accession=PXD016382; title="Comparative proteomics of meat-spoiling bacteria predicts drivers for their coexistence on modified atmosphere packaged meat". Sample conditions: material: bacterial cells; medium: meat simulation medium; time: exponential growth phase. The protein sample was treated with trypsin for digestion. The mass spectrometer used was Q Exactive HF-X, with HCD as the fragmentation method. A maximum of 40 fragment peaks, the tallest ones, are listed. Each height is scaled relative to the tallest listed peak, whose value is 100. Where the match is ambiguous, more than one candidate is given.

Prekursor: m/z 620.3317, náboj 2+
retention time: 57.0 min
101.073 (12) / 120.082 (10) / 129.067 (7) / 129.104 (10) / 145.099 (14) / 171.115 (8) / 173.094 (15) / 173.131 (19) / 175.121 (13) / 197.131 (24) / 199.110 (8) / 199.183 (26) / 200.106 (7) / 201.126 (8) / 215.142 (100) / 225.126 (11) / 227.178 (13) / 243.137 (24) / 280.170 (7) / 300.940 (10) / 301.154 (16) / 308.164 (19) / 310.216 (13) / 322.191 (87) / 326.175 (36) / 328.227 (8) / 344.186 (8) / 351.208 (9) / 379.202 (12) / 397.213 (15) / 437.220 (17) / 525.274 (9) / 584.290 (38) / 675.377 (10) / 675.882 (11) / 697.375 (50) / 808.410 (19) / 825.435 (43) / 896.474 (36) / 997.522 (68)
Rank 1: EITAQLFDFR
Match confidence: 0.99
Modifications: none
Mass error: +15.6 ppm
Share of listed intensity explained: 74%
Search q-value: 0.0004
Measured neutral mass: 1238.649 Da
Order taken from the database: E1-I2
Peak annotations:
101.073 (12) = Q immonium / 120.082 (10) = F immonium / 129.067 (7) = ? / 129.104 (10) = ? / 145.099 (14) = internal-TA-CO / 171.115 (8) = ? / 173.094 (15) = internal-TA / 173.131 (19) = ? / 175.121 (13) = y1 / 197.131 (24) = ? / 199.110 (8) = ? / 199.183 (26) = ? / 200.106 (7) = internal-AQ / 201.126 (8) = ? / 215.142 (100) = a2 / 225.126 (11) = b2-H2O / 227.178 (13) = ? / 243.137 (24) = b2 / 280.170 (7) = ? / 300.940 (10) = ? / 301.154 (16) = internal-TAQ / 308.164 (19) = ? / 310.216 (13) = ? / 322.191 (87) = y2 / 326.175 (36) = b3-H2O / 328.227 (8) = ? / 344.186 (8) = b3 / 351.208 (9) = ? / 379.202 (12) = ? / 397.213 (15) = b4-H2O / 437.220 (17) = y3 / 525.274 (9) = b5-H2O / 584.290 (38) = y4 / 675.377 (10) = ? / 675.882 (11) = ? / 697.375 (50) = y5 / 808.410 (19) = y6-NH3 / 825.435 (43) = y6 / 896.474 (36) = y7 / 997.522 (68) = y8